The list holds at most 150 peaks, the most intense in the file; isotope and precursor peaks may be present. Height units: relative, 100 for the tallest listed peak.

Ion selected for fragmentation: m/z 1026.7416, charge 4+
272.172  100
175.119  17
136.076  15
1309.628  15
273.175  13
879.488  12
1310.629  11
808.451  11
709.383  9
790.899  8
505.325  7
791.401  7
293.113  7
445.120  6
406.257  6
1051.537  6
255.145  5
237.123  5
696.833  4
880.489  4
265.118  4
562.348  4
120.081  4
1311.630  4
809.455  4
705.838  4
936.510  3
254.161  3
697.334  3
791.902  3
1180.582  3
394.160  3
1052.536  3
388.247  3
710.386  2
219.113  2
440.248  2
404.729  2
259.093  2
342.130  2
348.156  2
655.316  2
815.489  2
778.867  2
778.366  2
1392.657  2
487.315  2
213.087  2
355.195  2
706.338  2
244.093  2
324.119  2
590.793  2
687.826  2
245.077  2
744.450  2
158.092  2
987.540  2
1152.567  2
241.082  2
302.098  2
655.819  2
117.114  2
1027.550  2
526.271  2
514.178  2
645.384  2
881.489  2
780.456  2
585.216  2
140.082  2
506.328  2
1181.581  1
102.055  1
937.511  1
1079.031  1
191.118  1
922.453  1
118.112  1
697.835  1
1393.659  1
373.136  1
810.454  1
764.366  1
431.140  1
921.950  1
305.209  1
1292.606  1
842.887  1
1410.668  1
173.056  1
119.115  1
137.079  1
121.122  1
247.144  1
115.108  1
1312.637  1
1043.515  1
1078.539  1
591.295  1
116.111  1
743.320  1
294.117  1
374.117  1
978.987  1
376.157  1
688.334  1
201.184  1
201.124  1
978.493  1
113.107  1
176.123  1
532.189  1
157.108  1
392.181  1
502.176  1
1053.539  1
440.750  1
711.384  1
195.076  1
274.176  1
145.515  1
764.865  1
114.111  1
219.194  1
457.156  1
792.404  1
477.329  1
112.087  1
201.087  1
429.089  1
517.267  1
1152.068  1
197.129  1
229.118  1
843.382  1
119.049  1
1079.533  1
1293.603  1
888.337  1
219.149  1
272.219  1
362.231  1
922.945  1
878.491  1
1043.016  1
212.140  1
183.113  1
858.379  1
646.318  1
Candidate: [iTRAQ8plex]-TVGM[Oxidation]VAGDEETYEVFAELFDPVIQERHNGYDPR (prob. 99%)
Chemical formula: C174[13C]7H271N46[15N]O60S
Theoretical neutral mass: 4102.9525 Da
Backbone bonds with an ion: 20 of 32
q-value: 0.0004
Source protein: Creatine kinase U-type, mitochondrial (Ckmt1, P25809)
Observed mass: 4102.937 Da
Order not fixed by the main ion series: Y12-V14, F19-D20, P21-R26, H27-D31
Ion assignments: 175.119: y1 +R | 272.172: y2 +P | 858.379: y7 | 790.899: y13++ | 921.950: y15++ +FD | 978.493: y16++ +L | 1043.016: y17++ +E | 1078.539: y18++ +A | 1152.068: y19++ +F | 406.257: b1 +[iTRAQ8plex]-T | 505.325: b2 +V | 562.348: b3 +G | 709.383: b4 +M[Oxidation] | 808.451: b5 +V | 879.488: b6 +A | 936.510: b7 +G | 1051.537: b8 +D | 1180.582: b9 +E | 1309.628: b10 +E | 1410.668: b11 +T | 157.108: y1-H2O | 158.092: y1-NH3 | 254.161: y2-H2O | 255.145: y2-NH3 | 487.315: b2-H2O | 645.384: b4-CH4SO | 744.450: b5-CH4SO | 815.489: b6-CH4SO | 987.540: b8-CH4SO | 1392.657: b11-H2O | 477.329: a2 | 780.456: a5 | 173.056: int GD | 191.118: int FA-CO | 197.129: int PV | 201.087: int AE | 201.124: int EV-CO | 213.087: int DP | 219.113: int FA | 219.149: int VF-CO | 229.118: int EV | 237.123: int TY-CO | 241.082: int EE-H2O | 244.093: int AGD | 245.077: int DE | 247.144: int VF | 259.093: int EE | 265.118: int TY | 293.113: int YE | 302.098: int GDE | 348.156: int FAE | 373.136: int AGDE | 374.117: int DEE | 392.181: int YEV | 394.160: int ETY | 431.140: int GDEE | 102.055: immonium E | 112.087: immonium R-NH3 | 136.076: immonium Y | 305.209: whole tag | 113.107: tag reporter | 114.111: tag reporter | 115.108: tag reporter | 116.111: tag reporter | 117.114: tag reporter | 118.112: tag reporter | 119.115: tag reporter | 121.122: tag reporter | 137.079: immonium Y M+1 | 176.123: y1 M+1 | 273.175: y2 M+1 | 274.176: y2 M+2 | 294.117: int YE M+1 | 506.328: b2 M+1 | 710.386: b4 M+1 | 711.384: b4 M+2 | 791.401: y13++ M+1 | 791.902: y13++ M+2 | 792.404: y13++ M+3 | 809.455: b5 M+1 | 810.454: b5 M+2 | 880.489: b6 M+1 | 881.489: b6 M+2 | 922.453: y15++ M+1 | 922.945: y15++ M+2 | 937.511: b7 M+1 | 978.987: y16++ M+1 | 1043.515: y17++ M+1 | 1052.536: b8 M+1 | 1053.539: b8 M+2 | 1079.031: y18++ M+1 | 1079.533: y18++ M+2 | 1152.567: y19++ M+1 | 1181.581: b9 M+1 | 1310.629: b10 M+1 | 1311.630: b10 M+2 | 1312.637: b10 M+3 | 1393.659: b11-H2O M+1

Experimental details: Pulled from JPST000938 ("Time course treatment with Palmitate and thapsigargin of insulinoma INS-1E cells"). Species sampled: Rattus rattus. Conditions of this sample: material: INS-1E insulinoma cells; strain: INS-1E. The digestion used trypsin. Instrument and fragmentation method: LTQ Orbitrap Velos, HCD.